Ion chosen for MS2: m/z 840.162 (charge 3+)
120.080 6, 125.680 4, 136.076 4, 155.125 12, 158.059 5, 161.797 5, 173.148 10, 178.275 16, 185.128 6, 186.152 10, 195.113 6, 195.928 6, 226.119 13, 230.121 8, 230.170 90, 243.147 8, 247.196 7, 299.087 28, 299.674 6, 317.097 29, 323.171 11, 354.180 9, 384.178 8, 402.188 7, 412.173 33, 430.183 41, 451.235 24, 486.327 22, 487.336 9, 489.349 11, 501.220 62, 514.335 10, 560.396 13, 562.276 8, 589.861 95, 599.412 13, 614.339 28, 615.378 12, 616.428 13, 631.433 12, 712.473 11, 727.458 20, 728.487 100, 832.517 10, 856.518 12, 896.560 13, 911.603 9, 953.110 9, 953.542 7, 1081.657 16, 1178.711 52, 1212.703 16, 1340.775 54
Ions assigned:
- intact tag, 230.17
- internal QPP, 323.17
- y3, 560.40
- y9(2+), 589.86
- y4, 631.43
- y5, 728.49
- y8, 1081.66
- y9, 1178.71
- b8, 1212.70
- b9, 1340.78
Rank 1: (tmt)-DTLALLQK(succ)QPPQQPAAK(tmt)I, probability 0.40
Observed mass: 2517.464 Da

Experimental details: The study's record names Homo sapiens and Rattus norvegicus. The enzyme used for digestion was Arg-C. Instrument used: Orbitrap Fusion Lumos. Fragmentation used: HCD.